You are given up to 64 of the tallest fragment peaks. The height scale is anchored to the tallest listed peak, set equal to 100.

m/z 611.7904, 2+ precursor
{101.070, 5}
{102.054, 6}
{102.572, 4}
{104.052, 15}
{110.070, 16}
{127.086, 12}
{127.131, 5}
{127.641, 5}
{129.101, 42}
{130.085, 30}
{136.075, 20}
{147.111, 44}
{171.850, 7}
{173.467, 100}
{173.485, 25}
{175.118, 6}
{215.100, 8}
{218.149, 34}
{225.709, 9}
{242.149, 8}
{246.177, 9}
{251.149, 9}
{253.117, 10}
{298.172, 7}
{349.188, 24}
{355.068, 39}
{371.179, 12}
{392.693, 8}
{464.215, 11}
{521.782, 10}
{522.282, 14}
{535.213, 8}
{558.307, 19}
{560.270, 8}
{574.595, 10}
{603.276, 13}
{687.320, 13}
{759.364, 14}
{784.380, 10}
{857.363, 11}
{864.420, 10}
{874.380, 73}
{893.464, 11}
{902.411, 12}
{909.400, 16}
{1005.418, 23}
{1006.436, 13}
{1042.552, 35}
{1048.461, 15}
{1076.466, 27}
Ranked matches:
* RDESATVDMAK - 90%
Mods: none
Molecular formula: C48H83N15O20S
Monoisotopic mass: 1221.5660 Da
Precursor mass error: +0.2 ppm
Matched intensity: 44%
Cleavages seen: 4 of 10
Precursor neutral mass: 1221.566 Da
Residues the ladder does not order: R1-V7
Matched peaks:
102.054: E immonium
104.052: M immonium
129.101: y1-H2O
130.085: y1-NH3
147.111: y1
218.149: y2
349.188: y3
371.179: b7-H2O²⁺
464.215: y4
603.276: precursor-NH3²⁺
759.364: b7
857.363: b8-NH3
874.380: b8
1005.418: b9
1048.461: y10-H2O
1076.466: b10

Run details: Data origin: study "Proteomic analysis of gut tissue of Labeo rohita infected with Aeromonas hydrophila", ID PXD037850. Organism of origin: Labeo rohita. The digestion used trypsin. Instrument and fragmentation method: Orbitrap Fusion, HCD.